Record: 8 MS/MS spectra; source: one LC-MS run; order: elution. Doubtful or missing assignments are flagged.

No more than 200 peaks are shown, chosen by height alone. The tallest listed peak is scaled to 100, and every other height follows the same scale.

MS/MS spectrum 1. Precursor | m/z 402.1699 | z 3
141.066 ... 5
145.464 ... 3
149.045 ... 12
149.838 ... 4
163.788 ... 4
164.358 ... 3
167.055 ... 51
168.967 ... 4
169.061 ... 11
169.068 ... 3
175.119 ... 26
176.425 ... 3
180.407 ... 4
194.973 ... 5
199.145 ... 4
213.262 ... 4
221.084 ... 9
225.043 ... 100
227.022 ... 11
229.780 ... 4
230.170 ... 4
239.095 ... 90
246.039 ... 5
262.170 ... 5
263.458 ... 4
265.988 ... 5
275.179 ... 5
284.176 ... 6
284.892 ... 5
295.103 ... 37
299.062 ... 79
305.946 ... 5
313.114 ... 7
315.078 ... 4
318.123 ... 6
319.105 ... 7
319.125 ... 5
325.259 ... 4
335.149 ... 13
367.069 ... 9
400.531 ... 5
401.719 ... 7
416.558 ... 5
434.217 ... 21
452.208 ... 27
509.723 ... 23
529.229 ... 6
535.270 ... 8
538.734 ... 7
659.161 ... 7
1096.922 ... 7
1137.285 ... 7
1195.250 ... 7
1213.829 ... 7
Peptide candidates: unknown

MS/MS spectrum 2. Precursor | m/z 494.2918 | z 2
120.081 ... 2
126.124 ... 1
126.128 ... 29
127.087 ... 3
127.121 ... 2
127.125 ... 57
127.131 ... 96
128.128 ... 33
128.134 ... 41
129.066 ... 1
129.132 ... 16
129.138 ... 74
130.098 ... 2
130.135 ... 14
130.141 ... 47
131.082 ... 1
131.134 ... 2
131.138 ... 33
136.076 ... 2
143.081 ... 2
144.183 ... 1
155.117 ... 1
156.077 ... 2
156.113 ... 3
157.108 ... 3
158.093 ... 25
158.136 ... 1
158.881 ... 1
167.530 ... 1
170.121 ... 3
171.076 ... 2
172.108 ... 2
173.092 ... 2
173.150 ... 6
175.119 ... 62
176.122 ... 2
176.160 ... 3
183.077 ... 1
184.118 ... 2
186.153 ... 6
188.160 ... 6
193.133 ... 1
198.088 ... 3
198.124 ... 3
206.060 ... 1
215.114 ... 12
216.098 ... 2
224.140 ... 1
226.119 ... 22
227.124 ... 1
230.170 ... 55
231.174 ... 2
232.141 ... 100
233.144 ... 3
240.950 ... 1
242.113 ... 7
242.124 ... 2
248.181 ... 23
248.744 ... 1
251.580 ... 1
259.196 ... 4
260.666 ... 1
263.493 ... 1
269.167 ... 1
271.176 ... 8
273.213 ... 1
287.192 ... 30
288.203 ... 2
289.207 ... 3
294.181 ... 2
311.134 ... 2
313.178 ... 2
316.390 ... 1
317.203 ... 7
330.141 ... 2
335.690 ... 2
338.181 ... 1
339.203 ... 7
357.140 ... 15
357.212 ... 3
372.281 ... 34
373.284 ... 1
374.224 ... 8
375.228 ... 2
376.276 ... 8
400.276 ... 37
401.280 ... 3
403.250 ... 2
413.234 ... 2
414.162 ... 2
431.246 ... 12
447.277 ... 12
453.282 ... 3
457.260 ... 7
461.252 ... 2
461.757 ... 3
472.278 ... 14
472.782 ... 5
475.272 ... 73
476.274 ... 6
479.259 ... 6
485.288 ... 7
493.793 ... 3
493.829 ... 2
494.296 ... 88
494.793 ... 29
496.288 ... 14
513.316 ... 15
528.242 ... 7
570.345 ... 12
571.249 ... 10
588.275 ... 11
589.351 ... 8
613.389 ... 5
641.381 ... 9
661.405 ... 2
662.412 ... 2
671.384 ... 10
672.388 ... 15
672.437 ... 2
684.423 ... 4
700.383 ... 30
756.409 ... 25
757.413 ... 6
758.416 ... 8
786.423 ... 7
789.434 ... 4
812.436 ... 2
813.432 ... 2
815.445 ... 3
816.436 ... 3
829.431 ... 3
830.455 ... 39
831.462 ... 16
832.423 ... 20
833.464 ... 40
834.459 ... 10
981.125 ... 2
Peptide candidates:
#1 [+229.1629]-SGTPQLR, probability 55%
Identified fragments: 175.119 -> y1 | 288.203 -> y2 | 513.316 -> y4 | 671.384 -> y6 | 317.203 -> b1 | 374.224 -> b2 | 475.272 -> b3 | 700.383 -> b5 | 157.108 -> y1-H2O | 158.093 -> y1-NH3 | 271.176 -> y2-NH3 | 496.288 -> y4-NH3 | 457.260 -> b3-H2O | 289.207 -> a1 | 447.277 -> a3 | 672.388 -> a5 | 485.288 -> precursor-H2O++ | 494.296 -> precursor++ | 339.203 -> internal-PQL | 230.170 -> whole tag | 126.124 -> reporter ion | 126.128 -> reporter ion | 127.121 -> reporter ion | 127.125 -> reporter ion | 127.131 -> reporter ion | 128.128 -> reporter ion | 128.134 -> reporter ion | 129.132 -> reporter ion | 129.138 -> reporter ion | 130.135 -> reporter ion | 130.141 -> reporter ion | 131.134 -> reporter ion | 131.138 -> reporter ion | 176.122 -> y1 13C | 231.174 -> whole tag 13C | 375.228 -> b2 13C | 476.274 -> b3 13C

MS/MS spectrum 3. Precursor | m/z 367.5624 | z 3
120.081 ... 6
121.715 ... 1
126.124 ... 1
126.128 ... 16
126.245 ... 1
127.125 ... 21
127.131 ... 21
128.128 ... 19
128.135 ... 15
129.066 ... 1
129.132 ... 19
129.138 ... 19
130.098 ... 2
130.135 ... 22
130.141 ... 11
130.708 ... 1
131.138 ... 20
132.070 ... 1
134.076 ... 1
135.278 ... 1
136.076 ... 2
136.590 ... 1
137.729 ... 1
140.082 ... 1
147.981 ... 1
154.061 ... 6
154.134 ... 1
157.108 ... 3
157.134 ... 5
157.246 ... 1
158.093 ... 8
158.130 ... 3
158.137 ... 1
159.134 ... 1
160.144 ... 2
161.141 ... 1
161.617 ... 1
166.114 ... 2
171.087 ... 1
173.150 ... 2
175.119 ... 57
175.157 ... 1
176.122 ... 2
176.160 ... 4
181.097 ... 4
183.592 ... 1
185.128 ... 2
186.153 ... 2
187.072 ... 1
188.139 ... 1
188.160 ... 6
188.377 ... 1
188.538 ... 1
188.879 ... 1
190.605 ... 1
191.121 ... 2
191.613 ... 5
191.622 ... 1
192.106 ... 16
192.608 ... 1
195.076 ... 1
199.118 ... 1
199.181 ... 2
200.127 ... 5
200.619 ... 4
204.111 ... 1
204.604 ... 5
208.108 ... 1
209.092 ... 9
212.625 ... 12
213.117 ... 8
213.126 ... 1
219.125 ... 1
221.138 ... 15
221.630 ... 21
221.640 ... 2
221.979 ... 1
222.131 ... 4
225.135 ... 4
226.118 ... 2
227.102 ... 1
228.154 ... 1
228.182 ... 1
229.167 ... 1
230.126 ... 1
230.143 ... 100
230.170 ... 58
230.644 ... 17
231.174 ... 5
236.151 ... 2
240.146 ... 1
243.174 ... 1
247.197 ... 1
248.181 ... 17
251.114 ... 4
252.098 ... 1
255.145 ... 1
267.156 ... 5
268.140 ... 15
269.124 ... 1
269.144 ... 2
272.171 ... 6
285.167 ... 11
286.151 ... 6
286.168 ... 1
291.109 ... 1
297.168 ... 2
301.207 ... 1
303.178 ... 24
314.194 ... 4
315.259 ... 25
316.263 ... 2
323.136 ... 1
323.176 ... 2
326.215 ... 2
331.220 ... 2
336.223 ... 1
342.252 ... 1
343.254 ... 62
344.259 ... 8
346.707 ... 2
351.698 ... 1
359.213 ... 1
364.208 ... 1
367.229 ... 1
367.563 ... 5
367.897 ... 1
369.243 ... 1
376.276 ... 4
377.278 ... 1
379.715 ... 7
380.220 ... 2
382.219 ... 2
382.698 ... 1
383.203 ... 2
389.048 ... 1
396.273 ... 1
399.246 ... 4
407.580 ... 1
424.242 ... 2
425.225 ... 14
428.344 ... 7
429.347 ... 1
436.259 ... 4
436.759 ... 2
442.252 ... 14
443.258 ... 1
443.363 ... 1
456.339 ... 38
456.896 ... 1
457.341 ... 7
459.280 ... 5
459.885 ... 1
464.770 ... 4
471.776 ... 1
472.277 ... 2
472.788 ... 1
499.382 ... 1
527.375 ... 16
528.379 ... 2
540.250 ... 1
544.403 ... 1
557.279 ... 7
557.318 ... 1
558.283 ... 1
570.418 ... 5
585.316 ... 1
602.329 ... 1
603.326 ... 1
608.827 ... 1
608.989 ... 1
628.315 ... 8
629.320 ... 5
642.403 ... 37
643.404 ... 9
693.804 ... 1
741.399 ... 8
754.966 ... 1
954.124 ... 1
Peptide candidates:
#1 [+229.1629]-LLADQRR, probability 80%
Identified fragments: 175.119 -> y1 | 331.220 -> y2 | 166.114 -> y2++ | 459.280 -> y3 | 230.143 -> y3++ | 192.106 -> y4+++ | 323.176 -> y5++ | 379.715 -> y6++ | 343.254 -> b1 | 456.339 -> b2 | 527.375 -> b3 | 642.403 -> b4 | 157.108 -> y1-H2O | 158.093 -> y1-NH3 | 314.194 -> y2-NH3 | 442.252 -> y3-NH3 | 221.630 -> y3-NH3++ | 557.279 -> y4-NH3 | 628.315 -> y5-NH3 | 741.399 -> y6-NH3 | 315.259 -> a1 | 428.344 -> a2 | 499.382 -> a3 | 367.563 -> precursor+++ | 157.134 -> internal-LA-CO | 185.128 -> internal-LA | 187.072 -> internal-AD | 285.167 -> internal-QR | 230.170 -> whole tag | 126.124 -> reporter ion | 126.128 -> reporter ion | 127.125 -> reporter ion | 127.131 -> reporter ion | 128.128 -> reporter ion | 128.135 -> reporter ion | 129.132 -> reporter ion | 129.138 -> reporter ion | 130.135 -> reporter ion | 130.141 -> reporter ion | 131.138 -> reporter ion | 176.122 -> y1 13C | 222.131 -> y3-NH3++ 13C | 230.644 -> y3++ 13C | 231.174 -> whole tag 13C | 286.168 -> internal-QR 13C | 316.263 -> a1 13C | 344.259 -> b1 13C | 367.897 -> precursor+++ 13C | 380.220 -> y6++ 13C | 429.347 -> a2 13C | 443.258 -> y3-NH3 13C | 457.341 -> b2 13C | 528.379 -> b3 13C | 558.283 -> y4-NH3 13C | 629.320 -> y5-NH3 13C | 643.404 -> b4 13C

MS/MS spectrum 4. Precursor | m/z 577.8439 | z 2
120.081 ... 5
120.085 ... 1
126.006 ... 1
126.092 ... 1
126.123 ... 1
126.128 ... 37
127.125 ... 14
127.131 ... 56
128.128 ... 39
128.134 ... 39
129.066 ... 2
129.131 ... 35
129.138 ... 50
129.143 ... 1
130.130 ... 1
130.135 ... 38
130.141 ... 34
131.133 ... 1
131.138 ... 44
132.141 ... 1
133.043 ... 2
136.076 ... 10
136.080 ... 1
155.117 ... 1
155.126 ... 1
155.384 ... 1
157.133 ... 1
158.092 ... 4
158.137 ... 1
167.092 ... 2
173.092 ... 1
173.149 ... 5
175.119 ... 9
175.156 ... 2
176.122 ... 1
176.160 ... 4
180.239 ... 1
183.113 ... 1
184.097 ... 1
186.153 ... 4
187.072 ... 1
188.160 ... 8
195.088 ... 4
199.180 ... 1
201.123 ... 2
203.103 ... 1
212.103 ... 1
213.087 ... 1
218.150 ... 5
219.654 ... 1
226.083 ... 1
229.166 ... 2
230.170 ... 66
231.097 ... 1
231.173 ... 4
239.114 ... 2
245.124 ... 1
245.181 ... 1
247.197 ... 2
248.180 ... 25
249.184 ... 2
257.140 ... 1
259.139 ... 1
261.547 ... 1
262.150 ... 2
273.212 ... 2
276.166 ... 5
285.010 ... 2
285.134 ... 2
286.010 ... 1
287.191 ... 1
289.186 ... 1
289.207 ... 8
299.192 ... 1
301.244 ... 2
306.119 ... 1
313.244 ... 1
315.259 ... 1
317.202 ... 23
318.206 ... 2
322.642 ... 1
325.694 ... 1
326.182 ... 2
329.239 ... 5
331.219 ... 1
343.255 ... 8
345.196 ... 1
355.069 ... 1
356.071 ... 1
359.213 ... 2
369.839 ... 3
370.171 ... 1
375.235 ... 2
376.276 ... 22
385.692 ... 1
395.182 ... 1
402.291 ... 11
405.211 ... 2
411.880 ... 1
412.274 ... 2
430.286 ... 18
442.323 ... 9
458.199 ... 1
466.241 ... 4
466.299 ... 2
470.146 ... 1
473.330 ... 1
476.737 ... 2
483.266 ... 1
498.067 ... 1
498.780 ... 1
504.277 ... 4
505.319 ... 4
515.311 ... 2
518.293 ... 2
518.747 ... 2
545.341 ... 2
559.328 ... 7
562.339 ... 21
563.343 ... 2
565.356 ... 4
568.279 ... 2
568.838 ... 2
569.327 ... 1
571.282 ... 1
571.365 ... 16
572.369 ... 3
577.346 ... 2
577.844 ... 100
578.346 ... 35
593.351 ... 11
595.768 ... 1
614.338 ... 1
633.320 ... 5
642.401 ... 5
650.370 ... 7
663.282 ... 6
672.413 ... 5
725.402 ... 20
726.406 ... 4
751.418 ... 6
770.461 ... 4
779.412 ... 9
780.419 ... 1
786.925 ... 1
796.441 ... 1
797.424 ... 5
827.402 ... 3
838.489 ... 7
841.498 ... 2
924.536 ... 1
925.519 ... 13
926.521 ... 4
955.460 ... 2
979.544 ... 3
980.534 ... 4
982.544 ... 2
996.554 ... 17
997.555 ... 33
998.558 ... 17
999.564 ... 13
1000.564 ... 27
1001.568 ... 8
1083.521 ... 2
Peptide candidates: no peptide assigned

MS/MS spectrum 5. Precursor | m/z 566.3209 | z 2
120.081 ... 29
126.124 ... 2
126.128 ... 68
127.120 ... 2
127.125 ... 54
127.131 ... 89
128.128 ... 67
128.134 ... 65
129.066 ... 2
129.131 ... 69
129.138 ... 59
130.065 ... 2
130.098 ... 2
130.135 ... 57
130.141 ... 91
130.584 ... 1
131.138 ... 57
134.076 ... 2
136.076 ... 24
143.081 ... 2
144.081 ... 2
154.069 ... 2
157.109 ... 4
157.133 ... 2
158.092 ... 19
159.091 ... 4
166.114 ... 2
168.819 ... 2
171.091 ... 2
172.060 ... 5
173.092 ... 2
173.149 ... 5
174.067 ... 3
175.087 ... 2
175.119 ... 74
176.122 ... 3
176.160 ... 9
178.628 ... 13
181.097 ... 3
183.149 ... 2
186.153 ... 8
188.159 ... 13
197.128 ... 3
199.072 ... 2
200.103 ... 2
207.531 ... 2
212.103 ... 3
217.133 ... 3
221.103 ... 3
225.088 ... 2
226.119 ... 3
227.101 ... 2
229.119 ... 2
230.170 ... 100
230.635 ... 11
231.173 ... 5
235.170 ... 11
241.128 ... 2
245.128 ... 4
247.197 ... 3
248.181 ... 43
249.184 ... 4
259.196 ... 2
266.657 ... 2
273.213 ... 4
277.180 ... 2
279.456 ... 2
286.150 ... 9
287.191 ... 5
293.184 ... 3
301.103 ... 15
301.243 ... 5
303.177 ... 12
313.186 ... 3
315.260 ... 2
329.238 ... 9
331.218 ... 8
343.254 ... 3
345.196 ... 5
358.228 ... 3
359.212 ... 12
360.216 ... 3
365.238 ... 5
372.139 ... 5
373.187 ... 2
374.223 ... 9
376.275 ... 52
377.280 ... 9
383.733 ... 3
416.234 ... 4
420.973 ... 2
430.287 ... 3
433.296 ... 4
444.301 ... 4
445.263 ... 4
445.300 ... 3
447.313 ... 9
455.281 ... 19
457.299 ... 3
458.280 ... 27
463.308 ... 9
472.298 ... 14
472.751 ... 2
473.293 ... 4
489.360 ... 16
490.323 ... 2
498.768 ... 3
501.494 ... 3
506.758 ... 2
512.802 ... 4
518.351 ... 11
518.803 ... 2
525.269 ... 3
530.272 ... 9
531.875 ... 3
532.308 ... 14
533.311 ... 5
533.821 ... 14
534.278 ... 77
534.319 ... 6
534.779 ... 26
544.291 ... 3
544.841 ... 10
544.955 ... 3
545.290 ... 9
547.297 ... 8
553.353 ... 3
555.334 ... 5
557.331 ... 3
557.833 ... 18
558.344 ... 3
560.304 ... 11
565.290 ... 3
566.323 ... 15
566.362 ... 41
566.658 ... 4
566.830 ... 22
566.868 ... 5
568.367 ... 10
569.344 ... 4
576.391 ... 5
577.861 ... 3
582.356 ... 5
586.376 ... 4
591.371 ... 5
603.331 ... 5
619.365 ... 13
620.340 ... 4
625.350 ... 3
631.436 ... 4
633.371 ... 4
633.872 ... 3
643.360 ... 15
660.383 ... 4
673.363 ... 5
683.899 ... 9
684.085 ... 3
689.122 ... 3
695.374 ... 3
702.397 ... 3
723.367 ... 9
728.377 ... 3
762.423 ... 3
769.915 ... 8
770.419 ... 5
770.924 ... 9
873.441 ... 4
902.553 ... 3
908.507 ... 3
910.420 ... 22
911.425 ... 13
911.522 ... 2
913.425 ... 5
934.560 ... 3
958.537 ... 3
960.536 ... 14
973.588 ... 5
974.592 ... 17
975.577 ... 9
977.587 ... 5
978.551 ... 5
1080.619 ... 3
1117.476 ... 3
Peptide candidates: unidentified

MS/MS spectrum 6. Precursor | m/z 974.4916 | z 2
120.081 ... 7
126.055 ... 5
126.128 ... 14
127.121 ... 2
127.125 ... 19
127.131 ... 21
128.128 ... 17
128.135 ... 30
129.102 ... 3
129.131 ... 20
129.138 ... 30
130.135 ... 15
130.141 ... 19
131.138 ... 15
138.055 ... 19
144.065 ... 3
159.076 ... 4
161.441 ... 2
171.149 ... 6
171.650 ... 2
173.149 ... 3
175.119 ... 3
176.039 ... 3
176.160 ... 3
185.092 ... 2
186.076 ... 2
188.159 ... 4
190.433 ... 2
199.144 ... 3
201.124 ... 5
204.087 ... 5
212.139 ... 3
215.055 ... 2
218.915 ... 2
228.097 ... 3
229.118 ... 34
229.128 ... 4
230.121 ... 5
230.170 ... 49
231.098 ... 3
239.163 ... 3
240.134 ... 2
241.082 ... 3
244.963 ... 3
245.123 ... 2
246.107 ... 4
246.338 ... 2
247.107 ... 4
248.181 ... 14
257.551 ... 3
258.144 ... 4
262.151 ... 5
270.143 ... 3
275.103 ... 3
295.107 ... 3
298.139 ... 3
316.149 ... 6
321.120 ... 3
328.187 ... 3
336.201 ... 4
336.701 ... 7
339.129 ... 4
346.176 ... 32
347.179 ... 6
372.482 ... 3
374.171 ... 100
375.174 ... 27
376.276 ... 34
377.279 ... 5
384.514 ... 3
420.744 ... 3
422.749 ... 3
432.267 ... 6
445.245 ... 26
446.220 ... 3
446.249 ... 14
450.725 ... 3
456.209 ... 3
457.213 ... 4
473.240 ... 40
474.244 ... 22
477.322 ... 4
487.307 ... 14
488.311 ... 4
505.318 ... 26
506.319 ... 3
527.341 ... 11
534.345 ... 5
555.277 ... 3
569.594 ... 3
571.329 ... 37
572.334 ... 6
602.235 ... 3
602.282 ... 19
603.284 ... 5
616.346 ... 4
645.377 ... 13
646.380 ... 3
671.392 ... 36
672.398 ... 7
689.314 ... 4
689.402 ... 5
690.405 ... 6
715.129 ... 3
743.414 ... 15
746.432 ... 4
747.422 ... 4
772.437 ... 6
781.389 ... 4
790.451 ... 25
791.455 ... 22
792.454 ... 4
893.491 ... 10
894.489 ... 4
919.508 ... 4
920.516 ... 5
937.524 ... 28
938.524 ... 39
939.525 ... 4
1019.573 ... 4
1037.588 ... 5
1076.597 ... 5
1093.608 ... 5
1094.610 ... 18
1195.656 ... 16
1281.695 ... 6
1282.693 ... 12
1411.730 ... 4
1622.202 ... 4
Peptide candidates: no reliable match

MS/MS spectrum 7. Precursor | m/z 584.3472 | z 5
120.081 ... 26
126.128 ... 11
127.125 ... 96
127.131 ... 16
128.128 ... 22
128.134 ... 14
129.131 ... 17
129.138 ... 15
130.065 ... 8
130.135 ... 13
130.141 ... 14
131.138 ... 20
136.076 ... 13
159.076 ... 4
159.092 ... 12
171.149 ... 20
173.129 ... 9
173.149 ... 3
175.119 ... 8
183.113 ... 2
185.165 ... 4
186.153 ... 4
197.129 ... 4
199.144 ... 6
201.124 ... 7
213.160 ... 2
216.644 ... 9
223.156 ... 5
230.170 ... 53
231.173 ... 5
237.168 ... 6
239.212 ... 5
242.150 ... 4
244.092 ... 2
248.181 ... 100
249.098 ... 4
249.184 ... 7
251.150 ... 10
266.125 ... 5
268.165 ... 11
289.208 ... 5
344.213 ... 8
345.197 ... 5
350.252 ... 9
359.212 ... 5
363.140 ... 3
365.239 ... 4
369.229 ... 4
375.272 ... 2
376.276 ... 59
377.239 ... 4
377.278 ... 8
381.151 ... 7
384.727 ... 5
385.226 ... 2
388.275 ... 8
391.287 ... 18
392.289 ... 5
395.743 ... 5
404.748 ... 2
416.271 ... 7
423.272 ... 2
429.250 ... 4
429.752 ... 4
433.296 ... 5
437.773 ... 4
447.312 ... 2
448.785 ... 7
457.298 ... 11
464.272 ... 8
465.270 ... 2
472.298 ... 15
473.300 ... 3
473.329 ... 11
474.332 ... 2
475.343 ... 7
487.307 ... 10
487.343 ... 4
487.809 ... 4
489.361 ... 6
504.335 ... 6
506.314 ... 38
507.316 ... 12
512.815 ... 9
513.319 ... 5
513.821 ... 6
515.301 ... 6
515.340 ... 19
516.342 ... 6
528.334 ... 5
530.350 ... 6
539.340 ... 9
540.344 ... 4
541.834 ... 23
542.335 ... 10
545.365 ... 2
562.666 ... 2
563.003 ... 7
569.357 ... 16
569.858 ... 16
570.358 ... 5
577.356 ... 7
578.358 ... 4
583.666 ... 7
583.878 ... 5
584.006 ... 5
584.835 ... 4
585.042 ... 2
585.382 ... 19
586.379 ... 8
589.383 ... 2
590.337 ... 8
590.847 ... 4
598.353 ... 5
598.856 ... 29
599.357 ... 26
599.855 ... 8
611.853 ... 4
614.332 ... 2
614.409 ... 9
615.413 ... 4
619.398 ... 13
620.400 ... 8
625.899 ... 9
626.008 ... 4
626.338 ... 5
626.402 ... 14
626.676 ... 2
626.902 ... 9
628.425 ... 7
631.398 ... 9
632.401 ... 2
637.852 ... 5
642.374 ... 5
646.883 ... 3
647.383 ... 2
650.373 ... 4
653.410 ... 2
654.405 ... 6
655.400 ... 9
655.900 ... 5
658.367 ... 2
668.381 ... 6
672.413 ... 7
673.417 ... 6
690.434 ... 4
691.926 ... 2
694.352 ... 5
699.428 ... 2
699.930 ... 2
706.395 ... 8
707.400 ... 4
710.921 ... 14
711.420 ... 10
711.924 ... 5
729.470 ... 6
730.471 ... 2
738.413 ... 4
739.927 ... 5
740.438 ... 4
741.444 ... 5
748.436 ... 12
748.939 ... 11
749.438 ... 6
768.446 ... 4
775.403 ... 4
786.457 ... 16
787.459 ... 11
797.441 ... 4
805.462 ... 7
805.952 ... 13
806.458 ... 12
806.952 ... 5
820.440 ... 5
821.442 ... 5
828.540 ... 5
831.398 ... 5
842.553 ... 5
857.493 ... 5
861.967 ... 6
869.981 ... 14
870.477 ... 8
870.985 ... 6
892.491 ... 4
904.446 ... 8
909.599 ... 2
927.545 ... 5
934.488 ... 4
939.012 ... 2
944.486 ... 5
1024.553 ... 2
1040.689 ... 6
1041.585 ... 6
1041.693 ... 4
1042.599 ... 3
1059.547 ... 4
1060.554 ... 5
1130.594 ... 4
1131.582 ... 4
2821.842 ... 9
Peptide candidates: none found

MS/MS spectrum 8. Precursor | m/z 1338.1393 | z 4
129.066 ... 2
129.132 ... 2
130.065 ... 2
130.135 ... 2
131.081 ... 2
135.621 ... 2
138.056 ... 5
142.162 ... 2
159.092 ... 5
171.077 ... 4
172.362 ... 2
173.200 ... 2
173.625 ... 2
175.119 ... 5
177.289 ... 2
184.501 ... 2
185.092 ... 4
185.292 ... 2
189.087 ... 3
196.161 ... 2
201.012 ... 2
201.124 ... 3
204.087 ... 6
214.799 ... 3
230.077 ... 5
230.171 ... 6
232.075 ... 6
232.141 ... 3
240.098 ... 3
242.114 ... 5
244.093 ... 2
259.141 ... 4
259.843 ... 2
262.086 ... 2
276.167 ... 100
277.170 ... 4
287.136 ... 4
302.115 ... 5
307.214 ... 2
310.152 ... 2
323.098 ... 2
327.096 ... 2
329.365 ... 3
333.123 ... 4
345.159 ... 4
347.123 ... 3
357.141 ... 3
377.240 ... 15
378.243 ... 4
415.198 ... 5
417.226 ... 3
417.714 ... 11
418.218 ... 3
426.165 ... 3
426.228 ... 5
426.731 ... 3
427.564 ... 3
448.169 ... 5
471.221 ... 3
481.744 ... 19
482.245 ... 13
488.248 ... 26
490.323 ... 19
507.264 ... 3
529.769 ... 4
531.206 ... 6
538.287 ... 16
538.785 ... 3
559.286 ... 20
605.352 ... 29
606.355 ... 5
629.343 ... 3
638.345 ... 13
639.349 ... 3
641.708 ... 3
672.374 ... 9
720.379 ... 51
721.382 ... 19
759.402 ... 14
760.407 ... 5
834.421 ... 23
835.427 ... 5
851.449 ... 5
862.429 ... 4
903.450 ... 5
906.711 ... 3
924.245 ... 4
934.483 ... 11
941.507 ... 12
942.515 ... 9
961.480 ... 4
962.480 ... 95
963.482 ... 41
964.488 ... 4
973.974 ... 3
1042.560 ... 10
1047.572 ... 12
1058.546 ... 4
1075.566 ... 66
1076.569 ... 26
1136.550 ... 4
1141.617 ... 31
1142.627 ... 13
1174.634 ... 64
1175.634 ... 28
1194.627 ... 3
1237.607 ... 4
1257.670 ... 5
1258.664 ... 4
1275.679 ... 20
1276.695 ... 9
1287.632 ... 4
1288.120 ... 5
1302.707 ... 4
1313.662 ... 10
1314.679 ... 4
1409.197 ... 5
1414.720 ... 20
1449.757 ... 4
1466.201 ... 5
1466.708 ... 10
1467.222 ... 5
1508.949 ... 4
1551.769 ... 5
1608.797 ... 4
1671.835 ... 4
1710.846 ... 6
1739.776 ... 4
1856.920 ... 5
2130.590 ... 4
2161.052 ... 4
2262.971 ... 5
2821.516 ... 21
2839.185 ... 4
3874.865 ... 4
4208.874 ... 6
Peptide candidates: no reliable match

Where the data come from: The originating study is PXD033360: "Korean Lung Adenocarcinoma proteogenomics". The material is from Homo sapiens. Sample details: material: lung tissue; clinical group: never-smoker lung adenocarcinoma without EGFR or ALK alteration; extract: tryptic peptides, high-pH reversed-phase fraction, global proteome; fraction: 7. Digestion of the proteins employed trypsin. Tandem mass spectra were obtained on Q Exactive by means of HCD fragmentation.